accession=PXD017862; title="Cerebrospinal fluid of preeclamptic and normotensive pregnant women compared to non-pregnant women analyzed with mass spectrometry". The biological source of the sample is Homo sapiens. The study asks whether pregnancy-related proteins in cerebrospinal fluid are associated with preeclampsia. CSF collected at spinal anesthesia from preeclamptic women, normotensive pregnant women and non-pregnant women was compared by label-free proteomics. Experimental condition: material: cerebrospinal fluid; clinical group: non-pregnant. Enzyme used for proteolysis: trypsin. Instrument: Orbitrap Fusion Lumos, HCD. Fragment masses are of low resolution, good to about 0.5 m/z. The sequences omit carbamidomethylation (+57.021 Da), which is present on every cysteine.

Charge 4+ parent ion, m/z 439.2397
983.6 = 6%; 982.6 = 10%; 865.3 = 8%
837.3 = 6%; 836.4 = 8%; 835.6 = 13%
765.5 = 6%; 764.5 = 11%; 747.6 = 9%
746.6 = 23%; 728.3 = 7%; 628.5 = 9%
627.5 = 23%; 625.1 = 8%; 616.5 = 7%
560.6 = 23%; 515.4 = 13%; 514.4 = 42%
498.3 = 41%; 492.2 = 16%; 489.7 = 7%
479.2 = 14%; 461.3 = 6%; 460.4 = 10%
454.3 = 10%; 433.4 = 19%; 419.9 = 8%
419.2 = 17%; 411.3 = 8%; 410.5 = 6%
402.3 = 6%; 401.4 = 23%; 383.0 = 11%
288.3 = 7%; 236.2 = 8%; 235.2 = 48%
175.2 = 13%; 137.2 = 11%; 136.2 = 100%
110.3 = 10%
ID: YVGGQ(deam)EHFAHLLILR
Confidence in the match: good
Modified residues: deamidation on Q5; Theoretical neutral mass: 1752.9311 Da; Intensity explained: 78%; Backbone bonds with an ion: 12 of 14; Protein match: Alpha-1-acid glycoprotein 1 (ORM1, P02763); Organism: Homo sapiens; Precursor neutral mass: 1752.930 Da; Order taken from the database: Y1-V2, G4-Q5
Fragment assignments: 175.2 is y1 | 288.3 is y2 | 401.4 is y3 | 514.4 is y4 | 627.5 is y5 | 764.5 is y6 | 383.0 is y6++ | 835.6 is y7 | 982.6 is y8 | 560.6 is y9++ | 625.1 is y10++ | 479.2 is y12+++ | 746.6 is y13++ | 498.3 is y13+++ | 460.4 is b8++ | 235.2 is a2 | 492.2 is y8++ or y13-H2O+++ | 110.3 is imm. H | 136.2 is imm. Y | 402.3 is y3 iso1 | 515.4 is y4 iso1 | 628.5 is y5 iso1 | 765.5 is y6 iso1 | 836.4 is y7 iso1 | 983.6 is y8 iso1